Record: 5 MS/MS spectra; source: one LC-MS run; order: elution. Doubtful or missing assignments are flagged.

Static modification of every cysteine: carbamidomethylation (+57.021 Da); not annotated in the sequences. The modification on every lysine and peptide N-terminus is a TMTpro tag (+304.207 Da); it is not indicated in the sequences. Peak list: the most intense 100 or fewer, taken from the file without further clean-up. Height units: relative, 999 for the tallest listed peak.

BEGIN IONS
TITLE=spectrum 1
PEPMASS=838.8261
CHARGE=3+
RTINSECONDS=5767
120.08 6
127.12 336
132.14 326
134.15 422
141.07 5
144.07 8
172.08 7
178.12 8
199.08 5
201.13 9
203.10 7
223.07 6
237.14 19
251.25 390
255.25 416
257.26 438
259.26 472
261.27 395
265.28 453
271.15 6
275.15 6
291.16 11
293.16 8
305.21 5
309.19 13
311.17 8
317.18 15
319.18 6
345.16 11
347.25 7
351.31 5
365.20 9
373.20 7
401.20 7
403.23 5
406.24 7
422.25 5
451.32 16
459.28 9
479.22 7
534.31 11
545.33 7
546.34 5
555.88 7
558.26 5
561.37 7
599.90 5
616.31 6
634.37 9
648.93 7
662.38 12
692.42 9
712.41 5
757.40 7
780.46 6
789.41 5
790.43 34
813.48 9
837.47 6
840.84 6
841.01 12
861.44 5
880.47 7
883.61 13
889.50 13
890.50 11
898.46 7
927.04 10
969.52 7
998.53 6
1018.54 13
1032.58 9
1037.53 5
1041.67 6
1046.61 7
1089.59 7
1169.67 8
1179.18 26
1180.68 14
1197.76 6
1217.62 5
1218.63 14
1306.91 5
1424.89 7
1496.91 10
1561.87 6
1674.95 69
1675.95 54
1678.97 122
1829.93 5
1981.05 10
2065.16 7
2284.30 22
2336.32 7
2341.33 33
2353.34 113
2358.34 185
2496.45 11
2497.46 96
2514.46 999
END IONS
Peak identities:
127.12 → tag reporter
132.14 → tag reporter
134.15 → tag reporter
451.32 → y1+
534.31 → b2+
555.88 → y4++
634.37 → a3+
648.93 → y6++
662.38 → b3+
790.43 → b4+
813.48 → y9++
883.61 → y2+
889.50 → b5+
890.50 → b5+ M+1
927.04 → y11++
1018.54 → b6+
1032.58 → b13++
1046.61 → y13-NH3++
1089.59 → b7+
1197.76 → y5+
1218.63 → b8+
1496.91 → y8+
2514.46 → p+
Plausible peptides:
1) TQQQVEAEVSNIKK (confidence 90%)
Modifications: only the fixed ones
Elemental formula: C91[13C]21H191N23[15N]6O34
Source protein: COP9 signalosome complex subunit 7b isoform X1 (Cops7b, A0A9J7F7T2)
Order not shown by the fragments: T1-Q2, N11-I12

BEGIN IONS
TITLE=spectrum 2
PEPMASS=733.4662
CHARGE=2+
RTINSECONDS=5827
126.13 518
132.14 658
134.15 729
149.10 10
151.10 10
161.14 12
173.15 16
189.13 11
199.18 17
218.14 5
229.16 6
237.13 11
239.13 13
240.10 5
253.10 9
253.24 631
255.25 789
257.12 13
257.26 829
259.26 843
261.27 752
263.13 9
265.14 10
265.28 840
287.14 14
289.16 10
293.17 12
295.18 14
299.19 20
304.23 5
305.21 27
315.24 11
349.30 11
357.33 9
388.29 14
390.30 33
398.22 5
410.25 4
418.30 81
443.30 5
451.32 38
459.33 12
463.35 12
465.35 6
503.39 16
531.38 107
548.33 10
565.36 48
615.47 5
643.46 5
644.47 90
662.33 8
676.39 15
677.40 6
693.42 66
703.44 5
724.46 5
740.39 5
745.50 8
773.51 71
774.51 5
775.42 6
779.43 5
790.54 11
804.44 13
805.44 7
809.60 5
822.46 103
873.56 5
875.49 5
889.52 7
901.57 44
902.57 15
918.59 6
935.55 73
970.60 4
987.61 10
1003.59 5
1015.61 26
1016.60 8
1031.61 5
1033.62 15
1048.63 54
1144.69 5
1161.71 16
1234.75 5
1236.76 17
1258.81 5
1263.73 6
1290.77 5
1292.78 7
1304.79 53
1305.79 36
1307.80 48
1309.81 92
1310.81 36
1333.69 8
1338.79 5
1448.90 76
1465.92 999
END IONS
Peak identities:
126.13 → tag reporter
132.14 → tag reporter
134.15 → tag reporter
305.21 → cleaved tag
390.30 → a1+
418.30 → b1+
451.32 → y1+
503.39 → a2+
531.38 → b2+
548.33 → y2-NH3+
565.36 → y2+
644.47 → b3+
676.39 → y3-NH3+
677.40 → y3-NH3+ M+1
693.42 → y3+
724.46 → p-H2O++
773.51 → b4+
774.51 → b4+ M+1
822.46 → y4+
901.57 → b5+
902.57 → b5+ M+1
935.55 → y5+
987.61 → a6+
1015.61 → b6+
1031.61 → y6-NH3+
1048.63 → y6+
1465.92 → p+
Plausible peptides:
1) LLIEQNK (confidence 90%)
Modifications: only the fixed ones
Elemental formula: C54[13C]14H118N12[15N]4O18
Order not shown by the fragments: none

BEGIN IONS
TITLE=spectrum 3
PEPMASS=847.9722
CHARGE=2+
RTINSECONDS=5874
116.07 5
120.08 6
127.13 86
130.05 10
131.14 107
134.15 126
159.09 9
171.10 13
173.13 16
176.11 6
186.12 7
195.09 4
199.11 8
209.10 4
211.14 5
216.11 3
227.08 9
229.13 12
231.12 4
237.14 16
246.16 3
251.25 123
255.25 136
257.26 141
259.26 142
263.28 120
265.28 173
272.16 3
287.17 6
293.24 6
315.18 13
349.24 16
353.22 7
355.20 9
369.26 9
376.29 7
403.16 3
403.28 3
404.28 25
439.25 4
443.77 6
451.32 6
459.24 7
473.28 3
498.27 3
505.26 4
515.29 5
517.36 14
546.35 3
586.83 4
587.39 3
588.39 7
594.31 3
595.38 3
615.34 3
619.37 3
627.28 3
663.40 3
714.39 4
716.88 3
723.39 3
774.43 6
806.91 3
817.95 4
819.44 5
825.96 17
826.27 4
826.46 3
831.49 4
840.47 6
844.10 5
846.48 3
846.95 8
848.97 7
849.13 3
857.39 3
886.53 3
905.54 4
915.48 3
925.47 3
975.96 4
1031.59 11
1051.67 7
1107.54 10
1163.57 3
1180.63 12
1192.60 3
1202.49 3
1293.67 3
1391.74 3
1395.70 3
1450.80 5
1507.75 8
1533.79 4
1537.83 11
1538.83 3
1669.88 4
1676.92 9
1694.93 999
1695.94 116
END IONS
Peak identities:
127.13 → tag reporter
131.14 → tag reporter
134.15 → tag reporter
229.13 → y2-NH3+
376.29 → a1+
404.28 → b1+
498.27 → y5-NH3+
515.29 → y5+
517.36 → b2+
886.53 → b6-H2O+
1107.54 → y10+
1694.93 → p+
1695.94 → p+ M+1
Plausible peptides:
1) VLASTQFEPTAAR (confidence 90%)
Modifications: only the fixed ones
Elemental formula: C69[13C]7H124N18[15N]2O23
Source protein: Aminopeptidase (Erap1, A0A9J7FHF3)
Order not shown by the fragments: S4-E8, P9-R13

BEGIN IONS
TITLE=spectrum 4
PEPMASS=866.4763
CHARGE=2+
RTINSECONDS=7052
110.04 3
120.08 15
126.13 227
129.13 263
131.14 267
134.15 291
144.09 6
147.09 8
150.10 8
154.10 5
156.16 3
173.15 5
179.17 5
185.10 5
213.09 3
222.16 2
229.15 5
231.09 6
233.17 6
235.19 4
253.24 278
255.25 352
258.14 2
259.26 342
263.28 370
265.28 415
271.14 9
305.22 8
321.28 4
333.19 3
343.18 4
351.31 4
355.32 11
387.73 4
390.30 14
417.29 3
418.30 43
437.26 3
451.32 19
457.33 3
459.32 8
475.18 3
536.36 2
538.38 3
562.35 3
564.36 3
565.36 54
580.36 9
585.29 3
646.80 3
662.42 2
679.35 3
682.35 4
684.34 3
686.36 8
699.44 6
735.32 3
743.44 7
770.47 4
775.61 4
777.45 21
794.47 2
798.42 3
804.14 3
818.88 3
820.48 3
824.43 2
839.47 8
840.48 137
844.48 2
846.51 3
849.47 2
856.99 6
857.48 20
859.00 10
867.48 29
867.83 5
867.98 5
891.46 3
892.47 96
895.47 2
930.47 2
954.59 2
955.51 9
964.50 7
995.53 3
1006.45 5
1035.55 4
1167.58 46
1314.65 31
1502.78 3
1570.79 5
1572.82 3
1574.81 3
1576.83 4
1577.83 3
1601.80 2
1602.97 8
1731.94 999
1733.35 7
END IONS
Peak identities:
120.08 → Imm-F
126.13 → tag reporter
129.13 → tag reporter
131.14 → tag reporter
134.15 → tag reporter
305.22 → cleaved tag
390.30 → a1+
418.30 → b1+
451.32 → y1+
562.35 → y2-H2O+
565.36 → b2+
580.36 → y2+
662.42 → b3+
777.45 → b4+
840.48 → y4+
857.48 → p-H2O++
892.47 → b5+
955.51 → y5+
1167.58 → y7+
1314.65 → y8+
1731.94 → p+
Plausible peptides:
1) LFPDDPYEK (confidence 99%)
Modifications: only the fixed ones
Elemental formula: C69[13C]14H124N12[15N]4O23
Order not shown by the fragments: P6-Y7

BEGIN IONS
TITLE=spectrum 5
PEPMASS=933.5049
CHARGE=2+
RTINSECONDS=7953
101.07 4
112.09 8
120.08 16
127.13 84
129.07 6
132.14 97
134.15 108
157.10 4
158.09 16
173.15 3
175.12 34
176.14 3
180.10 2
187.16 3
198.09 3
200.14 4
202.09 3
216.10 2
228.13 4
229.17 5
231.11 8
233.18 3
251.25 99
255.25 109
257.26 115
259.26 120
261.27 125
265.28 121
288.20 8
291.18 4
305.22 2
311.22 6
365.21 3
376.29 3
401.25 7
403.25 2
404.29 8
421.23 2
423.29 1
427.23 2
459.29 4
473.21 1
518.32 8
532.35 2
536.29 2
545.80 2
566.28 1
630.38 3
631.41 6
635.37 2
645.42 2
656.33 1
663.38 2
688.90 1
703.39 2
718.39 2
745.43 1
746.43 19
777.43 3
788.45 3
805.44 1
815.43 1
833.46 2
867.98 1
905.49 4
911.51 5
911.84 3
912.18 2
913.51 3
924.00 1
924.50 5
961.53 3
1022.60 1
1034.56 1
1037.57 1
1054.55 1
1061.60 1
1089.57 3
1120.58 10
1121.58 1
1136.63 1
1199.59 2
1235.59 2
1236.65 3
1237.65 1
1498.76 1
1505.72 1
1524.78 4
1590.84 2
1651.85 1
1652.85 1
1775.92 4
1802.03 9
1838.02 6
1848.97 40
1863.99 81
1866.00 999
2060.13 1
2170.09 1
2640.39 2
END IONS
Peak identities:
101.07 → Imm-Q
120.08 → Imm-F
127.13 → tag reporter
132.14 → tag reporter
134.15 → tag reporter
158.09 → y1-NH3+
175.12 → y1+
288.20 → y2+
305.22 → cleaved tag
376.29 → a1+
404.29 → b1+
518.32 → b2+
631.41 → b3+
746.43 → b4+
777.43 → y6+
833.46 → b5+
905.49 → y7+
924.50 → p-H2O++
961.53 → b6+
1089.57 → b7+
1120.58 → y9+
1121.58 → y9+ M+1
1235.59 → y10+
1236.65 → b8+
1237.65 → b8+ M+1
1866.00 → p+
Plausible peptides:
1) VNLDSQQFLNDLR (confidence 60%)

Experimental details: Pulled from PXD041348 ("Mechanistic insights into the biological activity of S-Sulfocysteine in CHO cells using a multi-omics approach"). Sample origin: Cricetulus griseus. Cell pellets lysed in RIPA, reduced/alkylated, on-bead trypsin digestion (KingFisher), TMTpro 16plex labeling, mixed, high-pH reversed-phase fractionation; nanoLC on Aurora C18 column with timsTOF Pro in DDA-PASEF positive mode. Sample details: run type: fraction series; strain: CHO-K1 GS; material: cells; extract: tryptic peptides, high pH reversed-phase fraction; fraction: fraction 3. Protease: trypsin. These spectra were measured on timsTOF Pro.